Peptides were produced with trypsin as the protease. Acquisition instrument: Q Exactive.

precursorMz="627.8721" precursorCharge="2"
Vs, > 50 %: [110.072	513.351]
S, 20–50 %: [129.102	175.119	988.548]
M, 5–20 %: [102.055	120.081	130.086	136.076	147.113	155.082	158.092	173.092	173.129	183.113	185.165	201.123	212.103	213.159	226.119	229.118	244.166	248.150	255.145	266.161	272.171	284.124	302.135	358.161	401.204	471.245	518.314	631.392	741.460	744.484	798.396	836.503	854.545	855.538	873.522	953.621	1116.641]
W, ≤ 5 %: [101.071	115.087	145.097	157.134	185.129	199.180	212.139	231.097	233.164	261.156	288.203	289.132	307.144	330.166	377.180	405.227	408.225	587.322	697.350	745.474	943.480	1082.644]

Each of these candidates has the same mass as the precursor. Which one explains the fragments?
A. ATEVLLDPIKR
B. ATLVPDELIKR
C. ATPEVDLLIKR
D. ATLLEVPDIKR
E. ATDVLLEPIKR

Pick A, ATEVLLDPIKR. Count the b and y ions that match: 8 for A, 3 for B, 3 for C, 3 for D and 4 for E.

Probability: 99%
Peak labels: 175.119 = y1 +R, 513.351 = y4 +PIK, 741.460 = y6 +LD, 854.545 = y7 +L, 953.621 = y8 +V, 173.092 = b2 +AT, 302.135 = b3 +E, 401.204 = b4 +V, 158.092 = y1-NH3, 155.082 = b2-H2O, 284.124 = b3-H2O, 145.097 = a2, 330.166 = int(TEV), 102.055 = imm. E